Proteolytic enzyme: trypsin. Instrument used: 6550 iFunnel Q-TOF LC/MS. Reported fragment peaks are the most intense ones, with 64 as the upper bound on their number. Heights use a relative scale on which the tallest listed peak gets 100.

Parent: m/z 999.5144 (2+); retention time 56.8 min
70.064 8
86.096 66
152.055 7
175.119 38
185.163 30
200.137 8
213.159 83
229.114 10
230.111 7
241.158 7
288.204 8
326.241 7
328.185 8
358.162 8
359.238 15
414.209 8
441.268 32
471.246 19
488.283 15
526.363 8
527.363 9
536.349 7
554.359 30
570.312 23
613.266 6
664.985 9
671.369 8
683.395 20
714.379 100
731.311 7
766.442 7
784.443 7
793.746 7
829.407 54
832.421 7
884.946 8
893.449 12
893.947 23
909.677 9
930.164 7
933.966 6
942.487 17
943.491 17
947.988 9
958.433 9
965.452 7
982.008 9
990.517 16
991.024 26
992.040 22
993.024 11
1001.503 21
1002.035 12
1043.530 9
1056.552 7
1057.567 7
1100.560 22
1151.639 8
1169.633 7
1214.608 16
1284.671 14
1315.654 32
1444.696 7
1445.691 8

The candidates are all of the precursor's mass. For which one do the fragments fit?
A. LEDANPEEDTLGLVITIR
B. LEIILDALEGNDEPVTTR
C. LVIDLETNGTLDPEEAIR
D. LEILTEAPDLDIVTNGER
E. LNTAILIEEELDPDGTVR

Candidate C.

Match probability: 0.99
Ions assigned: 175.12: y1 | 288.20: y2 | 359.24: y3 | 488.28: y4 | 714.38: y6 | 829.41: y7 | 942.49: y8 | 1043.53: y9 | 1100.56: y10 | 1214.61: y11 | 1315.65: y12 | 1444.70: y13 | 893.45: y16^2 | 213.16: b2 | 326.24: b3 | 441.27: b4 | 554.36: b5 | 683.40: b6 | 784.44: b7 | 1056.55: b10 | 1169.63: b11 | 1284.67: b12 | 884.95: y16-17^2 | 933.97: y17-18^2 | 536.35: b5-18 | 766.44: b7-18 | 1151.64: b11-18 | 185.16: a2 | 526.36: a5 | 990.52: p-18^2 | 991.02: p-17^2 | 328.19: int(VID) | 358.16: int(DLE) | 471.25: int(IDLE) | 70.06: immonium P | 86.10: immonium L/I | 893.95: y16^2 isotope | 943.49: y8 isotope | 1445.69: y13 isotope